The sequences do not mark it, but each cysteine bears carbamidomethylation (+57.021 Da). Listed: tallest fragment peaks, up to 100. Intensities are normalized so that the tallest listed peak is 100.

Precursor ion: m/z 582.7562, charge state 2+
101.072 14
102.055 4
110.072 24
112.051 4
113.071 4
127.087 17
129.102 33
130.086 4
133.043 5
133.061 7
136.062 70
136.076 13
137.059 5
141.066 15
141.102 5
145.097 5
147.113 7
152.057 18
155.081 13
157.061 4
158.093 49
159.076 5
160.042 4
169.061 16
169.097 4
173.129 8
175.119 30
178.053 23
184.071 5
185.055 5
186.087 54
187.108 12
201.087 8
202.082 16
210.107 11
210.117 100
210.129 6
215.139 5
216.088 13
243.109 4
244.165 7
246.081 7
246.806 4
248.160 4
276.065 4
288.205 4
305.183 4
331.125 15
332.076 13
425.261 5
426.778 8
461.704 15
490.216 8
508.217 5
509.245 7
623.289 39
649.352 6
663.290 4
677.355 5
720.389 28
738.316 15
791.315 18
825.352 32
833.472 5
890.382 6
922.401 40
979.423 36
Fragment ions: y1 +R at 175.119; y4 +GNY at 509.245; y5 +N at 623.289; y6 +D at 738.316; y7 +S at 825.352; y8 +P at 922.401; y8++ at 461.704; y9 +G at 979.423; y9++ at 490.216; b2 +NA at 186.087; b3 +G at 243.109; b2-NH3 at 169.061; a2 at 158.093; imm(Y) at 136.076
Candidate sequences:
- NAGPSDNGNYR [99%]
Modified residues: none | Elemental formula: C46H69N17O19 | Theoretical neutral mass: 1163.4956 Da | Precursor mass error: +2.0 ppm | Backbone bonds with an ion: 7 of 10 | Measured neutral mass: 1163.498 Da | Order not fixed by the main ion series: N1-A2, G8-Y10

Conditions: The material is from Macrostomum lignano. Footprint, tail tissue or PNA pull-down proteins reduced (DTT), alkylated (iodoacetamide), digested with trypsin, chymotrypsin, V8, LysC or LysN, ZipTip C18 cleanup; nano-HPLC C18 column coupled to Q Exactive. Experimental condition: strain: DV1; material: tail tissue; extract: deglycosylated. The sample was digested using trypsin. The spectra come from Q Exactive, and fragmentation was by HCD.